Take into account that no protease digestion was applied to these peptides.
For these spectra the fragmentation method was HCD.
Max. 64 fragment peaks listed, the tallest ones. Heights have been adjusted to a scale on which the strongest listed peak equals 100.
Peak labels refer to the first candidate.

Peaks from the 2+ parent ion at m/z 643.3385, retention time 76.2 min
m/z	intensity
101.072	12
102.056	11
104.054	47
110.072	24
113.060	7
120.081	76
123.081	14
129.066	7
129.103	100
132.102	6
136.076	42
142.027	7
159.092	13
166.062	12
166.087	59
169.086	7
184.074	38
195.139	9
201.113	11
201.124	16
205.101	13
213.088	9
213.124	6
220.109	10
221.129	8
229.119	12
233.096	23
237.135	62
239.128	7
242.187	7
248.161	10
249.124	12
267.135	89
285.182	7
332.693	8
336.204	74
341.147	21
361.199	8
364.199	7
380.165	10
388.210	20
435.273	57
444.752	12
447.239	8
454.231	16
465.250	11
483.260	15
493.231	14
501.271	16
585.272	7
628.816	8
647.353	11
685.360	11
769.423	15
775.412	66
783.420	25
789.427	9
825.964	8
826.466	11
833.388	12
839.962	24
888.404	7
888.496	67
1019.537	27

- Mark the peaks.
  [(166.087, "y1"), (267.135, "y2"), (237.135, "b2"), (336.204, "b3"), (435.273, "b4"), (647.353, "b6"), (775.412, "b7"), (388.210, "b7++"), (888.496, "b8"), (444.752, "b8++"), (1019.537, "b9"), (249.124, "y2-H2O"), (380.165, "y3-H2O"), (833.388, "y7-H2O"), (501.271, "b9-H2O++"), (205.101, "internal-MT-CO"), (213.088, "internal-PD"), (233.096, "internal-MT"), (341.147, "internal-PDQ"), (454.231, "internal-PDQL"), (585.272, "internal-PDQLM"), (101.072, "Imm-Q"), (104.054, "Imm-M"), (110.072, "Imm-H"), (120.081, "Imm-F")]

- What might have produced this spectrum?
  VHVVPDQLMTF
Confidence: near certain, 99%

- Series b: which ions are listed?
  b2, b3, b4, b6, b7, b8 and b9.

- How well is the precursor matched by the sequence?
  Calculated m/z: 643.3341; error: +6.8 ppm.